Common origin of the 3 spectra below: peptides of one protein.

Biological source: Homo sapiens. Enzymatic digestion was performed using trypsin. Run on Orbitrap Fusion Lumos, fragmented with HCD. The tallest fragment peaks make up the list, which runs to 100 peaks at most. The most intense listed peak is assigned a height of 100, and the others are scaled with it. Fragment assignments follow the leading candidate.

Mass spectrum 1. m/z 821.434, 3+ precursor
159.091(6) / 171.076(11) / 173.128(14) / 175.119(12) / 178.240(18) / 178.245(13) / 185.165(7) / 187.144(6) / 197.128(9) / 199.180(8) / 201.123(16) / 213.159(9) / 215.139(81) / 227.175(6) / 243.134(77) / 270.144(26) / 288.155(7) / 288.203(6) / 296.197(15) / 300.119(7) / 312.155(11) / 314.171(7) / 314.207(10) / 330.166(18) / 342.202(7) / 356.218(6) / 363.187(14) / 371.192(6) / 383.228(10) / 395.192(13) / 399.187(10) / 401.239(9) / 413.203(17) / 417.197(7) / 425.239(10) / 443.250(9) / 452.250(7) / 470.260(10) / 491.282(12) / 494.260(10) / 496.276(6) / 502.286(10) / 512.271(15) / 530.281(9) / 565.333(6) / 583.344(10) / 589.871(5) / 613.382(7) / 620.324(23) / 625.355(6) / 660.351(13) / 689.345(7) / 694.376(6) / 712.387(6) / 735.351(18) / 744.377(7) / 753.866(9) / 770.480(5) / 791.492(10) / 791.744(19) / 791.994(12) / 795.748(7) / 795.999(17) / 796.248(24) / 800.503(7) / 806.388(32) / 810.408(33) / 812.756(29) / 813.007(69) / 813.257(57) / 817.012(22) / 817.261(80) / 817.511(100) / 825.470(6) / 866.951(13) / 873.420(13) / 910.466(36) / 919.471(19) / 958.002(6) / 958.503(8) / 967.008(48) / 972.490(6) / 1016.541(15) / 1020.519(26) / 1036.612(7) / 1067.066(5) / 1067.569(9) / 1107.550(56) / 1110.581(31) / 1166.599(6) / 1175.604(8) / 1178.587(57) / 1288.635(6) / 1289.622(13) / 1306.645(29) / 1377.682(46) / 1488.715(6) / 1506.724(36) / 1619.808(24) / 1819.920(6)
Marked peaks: 363.187 y3 +SEK, 491.282 y4 +K, 620.324 y5 +E, 735.351 y6 +D, 806.388 y7 +A, 919.471 y8 +L, 1020.519 y9 +T, 1107.550 y10 +S, 1178.587 y11 +A, 1306.645 y12 +Q, 1377.682 y13 +A, 689.345 y13^2+, 1506.724 y14 +E, 753.866 y14^2+, 1619.808 y15 +L, 810.408 y15^2+, 866.951 y16^2+ +I, 1819.920 y17 +S, 910.466 y17^2+, 967.008 y18^2+ +L, 1016.541 y19^2+ +V, 1067.066 y20^2+ +T, 1110.581 y21^2+ +S, 243.134 b2 +LE, 330.166 b3 +S, 530.281 b5 +TV, 1288.635 y12-H2O, 1289.622 y12-NH3, 1488.715 y14-H2O, 958.002 y18-H2O^2+, 958.503 y18-NH3^2+, 1166.599 y22-NH3^2+, 312.155 b3-H2O, 413.203 b4-H2O, 512.271 b5-H2O, 625.355 b6-H2O, 712.387 b7-H2O, 825.470 b8-H2O, 215.139 a2, 502.286 a5, 173.128 int. TV-CO, 185.165 int. VL-CO, 199.180 int. IL-CO, 201.123 int. TV, 213.159 int. VL, 227.175 int. IL, 270.144 int. STV-H2O, 288.155 int. STV, 296.197 int. TVL-H2O, 314.171 int. LEA, 314.207 int. TVL, 356.218 int. ILE, 401.239 int. STVL, 417.197 int. ESTV, 443.250 int. SILE, 1067.569 y20^2+ M+1
Best hit: LESTVLSILEAQASTLADEKSEK
How sure: very strong

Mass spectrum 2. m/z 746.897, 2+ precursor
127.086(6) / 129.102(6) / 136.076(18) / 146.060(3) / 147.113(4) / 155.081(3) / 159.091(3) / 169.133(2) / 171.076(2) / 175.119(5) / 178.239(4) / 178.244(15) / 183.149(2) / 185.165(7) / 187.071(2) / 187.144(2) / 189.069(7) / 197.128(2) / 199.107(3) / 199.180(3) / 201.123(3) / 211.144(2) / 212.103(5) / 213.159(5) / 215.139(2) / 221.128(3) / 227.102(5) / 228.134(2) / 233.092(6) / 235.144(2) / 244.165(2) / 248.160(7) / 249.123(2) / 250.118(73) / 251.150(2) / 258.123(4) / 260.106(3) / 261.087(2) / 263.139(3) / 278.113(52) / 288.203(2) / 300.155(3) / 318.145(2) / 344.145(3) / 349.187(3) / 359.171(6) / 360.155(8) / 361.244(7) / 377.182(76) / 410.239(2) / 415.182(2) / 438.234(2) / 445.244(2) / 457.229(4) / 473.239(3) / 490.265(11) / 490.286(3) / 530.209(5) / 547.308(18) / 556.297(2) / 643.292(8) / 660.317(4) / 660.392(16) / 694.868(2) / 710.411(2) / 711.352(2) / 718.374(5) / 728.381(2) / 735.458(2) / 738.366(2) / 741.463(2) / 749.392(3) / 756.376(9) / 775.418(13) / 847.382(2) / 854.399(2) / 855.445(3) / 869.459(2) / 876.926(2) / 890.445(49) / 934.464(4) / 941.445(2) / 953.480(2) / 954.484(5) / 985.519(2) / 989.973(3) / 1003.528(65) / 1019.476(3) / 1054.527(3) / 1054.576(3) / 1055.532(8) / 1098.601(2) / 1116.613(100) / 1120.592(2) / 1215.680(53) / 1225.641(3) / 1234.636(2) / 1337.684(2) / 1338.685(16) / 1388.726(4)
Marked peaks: 147.113 y1 +K, 248.160 y2 +T, 361.244 y3 +I, 490.286 y4 +E, 547.308 y5 +G, 660.392 y6 +I, 775.418 y7 +D, 890.445 y8 +D, 1116.613 y10 +LI, 1215.680 y11 +V, 278.113 b2 +NY, 377.182 b3 +V, 490.265 b4 +L, 718.374 b6 +ID, 129.102 y1-H2O, 985.519 y9-H2O, 1098.601 y10-H2O, 260.106 b2-H2O, 261.087 b2-NH3, 359.171 b3-H2O, 360.155 b3-NH3, 473.239 b4-NH3, 250.118 a2, 349.187 a3, 185.165 int. VL-CO, 187.071 int. GE, 187.144 int. IT-CO, 197.128 int. IT-H2O, 213.159 int. VL, 215.139 int. IT, 235.144 int. YV-CO, 263.139 int. YV, 300.155 int. IGE, 344.145 int. IDD, 415.182 int. DIGE, 457.229 int. LIDD, 136.076 immonium Y
Best hit: NYVLIDDIGEITK
How sure: very strong

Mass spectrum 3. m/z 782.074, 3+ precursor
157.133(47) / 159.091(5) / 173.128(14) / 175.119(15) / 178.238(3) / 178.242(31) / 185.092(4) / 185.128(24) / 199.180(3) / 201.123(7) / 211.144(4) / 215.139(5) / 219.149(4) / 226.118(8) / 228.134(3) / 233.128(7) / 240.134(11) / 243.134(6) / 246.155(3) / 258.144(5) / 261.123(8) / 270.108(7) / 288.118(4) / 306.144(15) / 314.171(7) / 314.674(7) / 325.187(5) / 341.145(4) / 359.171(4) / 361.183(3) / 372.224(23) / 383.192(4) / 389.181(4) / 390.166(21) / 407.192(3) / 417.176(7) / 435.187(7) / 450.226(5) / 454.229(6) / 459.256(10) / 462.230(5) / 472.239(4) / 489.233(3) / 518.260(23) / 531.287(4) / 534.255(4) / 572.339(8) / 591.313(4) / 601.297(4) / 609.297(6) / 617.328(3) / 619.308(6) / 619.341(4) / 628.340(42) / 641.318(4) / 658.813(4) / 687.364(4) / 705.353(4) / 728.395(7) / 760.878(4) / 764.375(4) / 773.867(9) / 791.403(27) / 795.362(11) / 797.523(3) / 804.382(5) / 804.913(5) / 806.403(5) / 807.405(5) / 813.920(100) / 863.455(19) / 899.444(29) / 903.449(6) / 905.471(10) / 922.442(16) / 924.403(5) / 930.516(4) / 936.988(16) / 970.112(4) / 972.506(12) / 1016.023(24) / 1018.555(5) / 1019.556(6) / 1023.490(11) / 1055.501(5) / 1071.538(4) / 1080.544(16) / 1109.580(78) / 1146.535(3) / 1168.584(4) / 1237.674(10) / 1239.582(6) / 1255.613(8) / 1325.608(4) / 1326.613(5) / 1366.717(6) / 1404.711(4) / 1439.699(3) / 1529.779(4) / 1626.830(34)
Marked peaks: 372.224 y3 +PQK, 459.256 y4 +S, 572.339 y5 +I, 687.364 y6 +D, 899.444 y8 +PD, 450.226 y8^2+, 1109.580 y10 +PL, 1237.674 y11 +K, 619.341 y11^2+, 1366.717 y12 +E, 1529.779 y13 +Y, 1626.830 y14 +P, 813.920 y14^2+, 863.455 y15^2+ +V, 936.988 y16^2+ +F, 972.506 y17^2+ +A, 1016.023 y18^2+ +S, 1080.544 y19^2+ +E, 185.128 b2 +AL, 314.171 b3 +E, 472.239 b5 +SA, 619.308 b6 +F, 258.144 y2-NH3, 804.913 y14-H2O^2+, 1071.538 y19-H2O^2+, 383.192 b4-H2O, 454.229 b5-H2O, 601.297 b6-H2O, 157.133 a2, 591.313 a6, 173.128 int. IS-CO, 185.092 int. SP, 201.123 int. IS, 211.144 int. PL, 215.139 int. LE-CO, 226.118 int. PQ, 233.128 int. PY-CO, 243.134 int. LE, 261.123 int. PY, 270.108 int. ESA-H2O, 288.118 int. ESA, 306.144 int. SAF, 390.166 int. PYE, 435.187 int. ESAF, 489.233 int. VPYE, 518.260 int. PYEK, 728.395 int. PYEKPL
Best hit: ALESAFVPYEKPLPDDISPQK
How sure: very strong

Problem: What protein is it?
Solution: Protein piccolo (PCLO, Q9Y6V0).